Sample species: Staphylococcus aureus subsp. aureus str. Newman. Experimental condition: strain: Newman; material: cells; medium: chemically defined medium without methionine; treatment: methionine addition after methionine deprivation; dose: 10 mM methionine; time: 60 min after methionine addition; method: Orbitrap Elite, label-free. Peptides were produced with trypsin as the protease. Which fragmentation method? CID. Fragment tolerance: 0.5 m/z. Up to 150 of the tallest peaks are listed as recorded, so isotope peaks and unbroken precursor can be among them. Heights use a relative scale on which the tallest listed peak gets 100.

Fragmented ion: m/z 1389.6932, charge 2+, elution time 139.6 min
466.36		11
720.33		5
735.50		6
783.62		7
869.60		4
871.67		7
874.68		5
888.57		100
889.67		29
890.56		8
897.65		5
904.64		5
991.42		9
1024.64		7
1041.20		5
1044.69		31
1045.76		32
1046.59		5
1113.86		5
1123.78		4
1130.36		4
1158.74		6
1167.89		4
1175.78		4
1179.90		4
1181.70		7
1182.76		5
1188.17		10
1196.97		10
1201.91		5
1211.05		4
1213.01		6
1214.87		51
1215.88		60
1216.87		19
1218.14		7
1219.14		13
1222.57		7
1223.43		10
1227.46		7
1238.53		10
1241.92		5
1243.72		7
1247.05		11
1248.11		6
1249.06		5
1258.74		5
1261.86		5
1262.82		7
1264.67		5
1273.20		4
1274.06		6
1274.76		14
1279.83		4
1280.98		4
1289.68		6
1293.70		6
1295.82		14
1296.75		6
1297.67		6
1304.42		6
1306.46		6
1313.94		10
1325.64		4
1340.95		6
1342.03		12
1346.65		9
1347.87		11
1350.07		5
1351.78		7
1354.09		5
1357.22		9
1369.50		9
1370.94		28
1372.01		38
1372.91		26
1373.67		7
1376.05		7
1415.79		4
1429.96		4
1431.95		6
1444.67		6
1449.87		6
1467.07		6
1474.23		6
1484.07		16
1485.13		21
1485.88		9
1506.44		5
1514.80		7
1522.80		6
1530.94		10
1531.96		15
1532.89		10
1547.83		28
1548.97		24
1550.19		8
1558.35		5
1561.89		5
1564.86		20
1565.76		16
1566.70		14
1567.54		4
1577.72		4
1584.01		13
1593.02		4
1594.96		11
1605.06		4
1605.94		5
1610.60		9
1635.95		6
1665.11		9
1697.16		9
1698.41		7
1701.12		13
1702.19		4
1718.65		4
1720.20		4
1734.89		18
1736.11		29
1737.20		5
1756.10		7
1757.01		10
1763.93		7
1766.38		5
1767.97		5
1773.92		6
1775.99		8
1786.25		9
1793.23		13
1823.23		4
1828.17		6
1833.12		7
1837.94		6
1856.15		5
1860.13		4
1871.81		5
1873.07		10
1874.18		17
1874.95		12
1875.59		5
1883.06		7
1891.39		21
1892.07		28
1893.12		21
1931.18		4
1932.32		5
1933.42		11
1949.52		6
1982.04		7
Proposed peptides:
- VNENNYNFSNVLGVGIGVPGPVDFEK | 90%
Modifications: none
Chemical formula: C125H188N32O40
Precursor error: +2.1 ppm
Intensity explained: 29%
Cleavages seen: 8 of 25
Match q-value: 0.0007
Measured neutral mass: 2777.372 Da
Order not fixed by the main ion series: V1-N7, F8-S9, N10-V11, G15-I16, G17-V18, P19-K26
What each peak is: 888.57 y8 | 1214.87 y12 | 1044.69 y10 | 889.67 y8 isotope | 1547.83 b14-NH3 | 1370.94 y14 | 1548.97 b14-NH3 isotope | 1564.86 b14 | 1734.89 b16 | 1874.18 b18-NH3 | 1565.76 b14 isotope | 1484.07 y15 | 1295.82 b11 | 1873.07 b18-H2O | 1313.94 y13 | 1196.97 y12-H2O or b10 | 1697.16 y17 | 871.67 y8-NH3 | 1296.75 b11 isotope | 1467.07 y15-NH3 | 1932.32 y19 isotope | 1931.18 y19